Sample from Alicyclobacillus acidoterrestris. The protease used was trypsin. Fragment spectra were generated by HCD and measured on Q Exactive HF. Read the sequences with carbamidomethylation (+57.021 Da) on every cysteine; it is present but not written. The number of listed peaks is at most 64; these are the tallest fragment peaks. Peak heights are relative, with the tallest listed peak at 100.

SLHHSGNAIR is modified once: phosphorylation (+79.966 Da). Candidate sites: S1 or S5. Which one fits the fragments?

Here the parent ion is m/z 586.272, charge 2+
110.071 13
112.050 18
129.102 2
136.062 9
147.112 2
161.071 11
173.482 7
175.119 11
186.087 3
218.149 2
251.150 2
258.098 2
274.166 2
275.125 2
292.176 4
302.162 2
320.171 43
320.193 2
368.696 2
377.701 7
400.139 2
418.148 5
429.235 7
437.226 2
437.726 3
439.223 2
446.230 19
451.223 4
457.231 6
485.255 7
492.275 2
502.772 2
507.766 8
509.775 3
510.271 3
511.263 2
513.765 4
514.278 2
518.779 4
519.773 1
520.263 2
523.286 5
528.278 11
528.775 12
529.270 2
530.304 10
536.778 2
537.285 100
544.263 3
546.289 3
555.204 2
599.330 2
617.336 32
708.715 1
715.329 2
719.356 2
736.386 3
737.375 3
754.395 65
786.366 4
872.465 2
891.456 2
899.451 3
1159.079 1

The fragment evidence, y8(2+) at 446.230, y6 at 617.336 and y7 at 754.395, agrees with S1 but not with S5. Result: site S1, S(ph)LHHSGNAIR.

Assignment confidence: 99%
Identified fragments: 175.119: y1, 530.304: y5, 617.336: y6, 754.395: y7, 377.701: y7(2+), 891.456: y8, 446.230: y8(2+), 502.772: y9(2+), 418.148: b3, 555.204: b4, 599.330: y6-H2O, 736.386: y7-H2O, 737.375: y7-NH3, 368.696: y7-H2O(2+), 437.226: y8-H2O(2+), 320.171: b3-H3PO4, 400.139: b3-H2O, 457.231: b4-H3PO4, 544.263: b5-H3PO4, 715.329: b7-H3PO4, 786.366: b8-H3PO4, 899.451: b9-H3PO4, 537.285: parent-H3PO4(2+), 186.087: internal NA, 251.150: internal LH, 275.125: internal HH, 110.071: immonium H, 437.726: y8-H2O(2+) M+1